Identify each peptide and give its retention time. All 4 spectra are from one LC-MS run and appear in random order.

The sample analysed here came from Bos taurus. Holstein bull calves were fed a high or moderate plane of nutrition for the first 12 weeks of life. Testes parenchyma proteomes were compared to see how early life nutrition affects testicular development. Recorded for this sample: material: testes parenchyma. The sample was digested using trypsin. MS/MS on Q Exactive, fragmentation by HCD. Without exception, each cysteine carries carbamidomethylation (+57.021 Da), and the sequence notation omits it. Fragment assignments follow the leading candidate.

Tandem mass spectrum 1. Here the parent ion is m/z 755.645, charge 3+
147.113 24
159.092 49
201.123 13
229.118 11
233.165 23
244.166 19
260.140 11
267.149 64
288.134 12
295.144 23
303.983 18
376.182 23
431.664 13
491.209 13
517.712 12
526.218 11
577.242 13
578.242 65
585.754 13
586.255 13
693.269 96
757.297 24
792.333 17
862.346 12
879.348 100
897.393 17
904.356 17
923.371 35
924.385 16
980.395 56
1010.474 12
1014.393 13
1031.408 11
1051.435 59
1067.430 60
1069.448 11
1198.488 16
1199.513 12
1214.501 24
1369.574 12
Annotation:
ion	m/z
y7	879.348
y6	693.269
y5	578.242
a2	267.149
y9	1067.430
b9	1051.435
y8	980.395
immonium W	159.092
b8	923.371
y10	1214.501
y13-NH3^2+	757.297
y1	147.113
y3	376.182
b2	295.144
b7	792.333
b10	1198.488
y4	491.209
y7-NH3^2+	431.664
int. TW	288.134
b9^2+	526.218
int. TW-CO	260.140
ID: FFTSHN(deam)GMQFSTWDSDNDK
Conf.: 0.90
Eluted at 74.6 min

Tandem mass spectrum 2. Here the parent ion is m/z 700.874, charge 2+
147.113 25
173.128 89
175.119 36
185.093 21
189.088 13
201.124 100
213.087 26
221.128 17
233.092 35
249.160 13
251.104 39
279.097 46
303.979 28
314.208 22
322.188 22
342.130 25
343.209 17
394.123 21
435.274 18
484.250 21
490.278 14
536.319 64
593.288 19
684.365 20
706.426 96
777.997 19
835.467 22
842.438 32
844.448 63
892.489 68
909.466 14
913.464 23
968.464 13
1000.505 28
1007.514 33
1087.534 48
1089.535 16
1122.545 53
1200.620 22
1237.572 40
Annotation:
ion	m/z
b2	201.124
a2	173.128
y12	1087.534
y9	842.438
y11	1000.505
y10	913.464
y13	1200.620
b3	314.208
y5	484.250
y7	684.365
ID: SLLSSASATVGHGLT
Conf.: 0.99
Eluted at 72.6 min

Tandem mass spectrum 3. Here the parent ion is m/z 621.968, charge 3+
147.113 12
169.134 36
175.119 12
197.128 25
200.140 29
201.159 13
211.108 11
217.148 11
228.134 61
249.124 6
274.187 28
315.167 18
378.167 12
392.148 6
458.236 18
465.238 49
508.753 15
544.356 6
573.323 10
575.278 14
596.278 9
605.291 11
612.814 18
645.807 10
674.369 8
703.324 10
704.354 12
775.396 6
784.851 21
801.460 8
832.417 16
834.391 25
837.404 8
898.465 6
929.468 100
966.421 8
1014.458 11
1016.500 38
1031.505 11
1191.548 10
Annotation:
ion	m/z
a2	169.134
b2	197.128
y13^2+	834.391
y12^2+	784.851
int. VYD	378.167
y1	175.119
y8	1031.505
y9	1191.548
y10^2+	645.807
y11^2+	703.324
y9^2+	596.278
y6	801.460
y4	544.356
y7-H2O	898.465
ID: PVVYDVCDDQEIQKR
Conf.: 0.99
Eluted at 43.8 min

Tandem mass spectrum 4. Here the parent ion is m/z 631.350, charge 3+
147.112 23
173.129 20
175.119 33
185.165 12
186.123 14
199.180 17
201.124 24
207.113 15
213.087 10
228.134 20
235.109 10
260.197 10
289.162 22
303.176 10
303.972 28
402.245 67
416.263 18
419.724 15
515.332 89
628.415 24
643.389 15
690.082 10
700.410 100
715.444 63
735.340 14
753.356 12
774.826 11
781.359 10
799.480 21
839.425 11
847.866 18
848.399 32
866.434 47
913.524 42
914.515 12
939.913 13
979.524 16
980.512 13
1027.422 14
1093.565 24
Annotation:
ion	m/z
y6	700.410
b9	866.434
y8	913.524
y1	175.119
b11	1093.565
y7	799.480
y3	416.263
b10	979.524
y5	643.389
b8-H2O	735.340
b8	753.356
y2	303.176
ID: GLVSHN(deam)GSLINVGNLLQR
Conf.: 0.85
Eluted at 88.4 min